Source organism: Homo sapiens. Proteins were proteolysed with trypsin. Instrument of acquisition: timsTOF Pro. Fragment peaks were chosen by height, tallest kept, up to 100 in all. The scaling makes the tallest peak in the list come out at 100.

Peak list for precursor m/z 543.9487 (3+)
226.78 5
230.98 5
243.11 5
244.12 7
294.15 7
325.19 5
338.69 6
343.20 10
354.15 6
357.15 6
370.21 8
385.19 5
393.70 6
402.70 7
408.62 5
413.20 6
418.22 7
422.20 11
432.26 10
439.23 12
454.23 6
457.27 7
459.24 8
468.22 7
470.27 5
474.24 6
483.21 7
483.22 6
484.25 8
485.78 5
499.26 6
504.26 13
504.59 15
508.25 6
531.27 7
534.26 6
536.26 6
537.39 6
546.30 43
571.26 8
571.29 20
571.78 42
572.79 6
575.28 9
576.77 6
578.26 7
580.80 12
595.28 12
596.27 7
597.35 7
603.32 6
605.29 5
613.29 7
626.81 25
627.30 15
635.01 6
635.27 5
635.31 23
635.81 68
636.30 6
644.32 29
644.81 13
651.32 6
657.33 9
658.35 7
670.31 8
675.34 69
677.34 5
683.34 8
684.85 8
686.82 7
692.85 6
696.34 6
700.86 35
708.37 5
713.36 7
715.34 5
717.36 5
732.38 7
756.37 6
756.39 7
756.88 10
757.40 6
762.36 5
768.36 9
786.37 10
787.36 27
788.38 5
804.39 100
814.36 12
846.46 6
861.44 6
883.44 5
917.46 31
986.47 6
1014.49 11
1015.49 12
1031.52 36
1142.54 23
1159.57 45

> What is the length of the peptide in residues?
13 residues long.

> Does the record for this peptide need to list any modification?
None to report.

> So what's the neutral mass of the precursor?
1628.824 Da, which is the difference m/z − 1.00728 multiplied by 3.

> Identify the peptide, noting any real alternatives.
  TQLQQNIEENKER (prob. 0.99)

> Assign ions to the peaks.
internal QN (243.11) | b3-H2O (325.19) | b3 (343.20) | y6-H2O^2+ (393.70) | y6^2+ (402.70) | y3 (432.26) | b4-NH3 (454.23) | y7^2+ (459.24) | internal LQQN (484.25) | y4 (546.30) | y9-H2O^2+ (571.29) | y9-NH3^2+ (571.78) | y10-H2O^2+ (635.31) | y10-NH3^2+ (635.81) | y10^2+ (644.32) | y5-H2O (657.33) | y5 (675.34) | y11^2+ (700.86) | b6 (713.36) | y12-NH3^2+ (756.37) | y12-NH3^2+ isotope (756.88) | y6-H2O (786.37) | y6-NH3 (787.36) | y6 (804.39) | y7 (917.46) | y8-NH3 (1014.49) | y8-NH3 isotope (1015.49) | y8 (1031.52) | y9-NH3 (1142.54) | y9 (1159.57)

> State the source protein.
Neurabin-1 (PPP1R9A, Q9ULJ8), residues 716 to 728.

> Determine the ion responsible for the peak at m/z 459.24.
For m/z 459.24, the assignment is y7^2+: the last 7 residues (IEENKER), charge 2+.